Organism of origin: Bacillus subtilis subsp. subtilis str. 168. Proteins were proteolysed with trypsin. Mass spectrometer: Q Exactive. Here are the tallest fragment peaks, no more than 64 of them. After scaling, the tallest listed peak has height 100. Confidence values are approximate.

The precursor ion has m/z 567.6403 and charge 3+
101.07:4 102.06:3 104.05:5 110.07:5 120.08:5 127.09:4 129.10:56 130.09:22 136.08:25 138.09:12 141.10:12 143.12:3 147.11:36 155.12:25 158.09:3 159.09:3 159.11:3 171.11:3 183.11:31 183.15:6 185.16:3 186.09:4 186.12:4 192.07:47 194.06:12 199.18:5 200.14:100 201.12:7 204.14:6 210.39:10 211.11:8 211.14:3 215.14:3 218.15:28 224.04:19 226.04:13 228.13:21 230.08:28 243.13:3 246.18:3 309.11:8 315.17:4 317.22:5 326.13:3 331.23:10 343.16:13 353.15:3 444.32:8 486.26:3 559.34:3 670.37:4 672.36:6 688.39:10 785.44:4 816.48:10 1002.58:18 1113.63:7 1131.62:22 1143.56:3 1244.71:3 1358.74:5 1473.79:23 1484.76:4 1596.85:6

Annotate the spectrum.
102.06 is immonium E; 129.10 is y_1-H2O+; 130.09 is y_1-NH3+; 147.11 is y_1+; 200.14 is a_2+; 201.12 is y_2-NH3+; 211.11 is b_2-NH3+; 215.14 is internal IE-CO; 218.15 is y_2+; 228.13 is b_2+; 230.08 is internal DN; 243.13 is internal IE; 315.17 is a_3+; 326.13 is b_3-NH3+; 331.23 is y_3+; 343.16 is b_3+; 444.32 is y_4+; 486.26 is internal KEDI; 559.34 is y_5+; 670.37 is y_6-H2O+; 688.39 is y_6+; 816.48 is y_7+; 1002.58 is y_9+; 1131.62 is y_10+; 1244.71 is y_11+; 1358.74 is y_12+; 1473.79 is y_13+

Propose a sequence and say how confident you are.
{"NLDNIESVKEDILAK": "99%"}

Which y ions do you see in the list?
y1, y2, y3, y4, y5, y6, y7, y9, y10, y11, y12 and y13.

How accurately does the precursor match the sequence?
Calculated m/z 567.6404 implies an error of -0.1 ppm.

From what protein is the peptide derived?
NADPH-dependent reductase BacG (bacG, P39644), residues 36 to 50.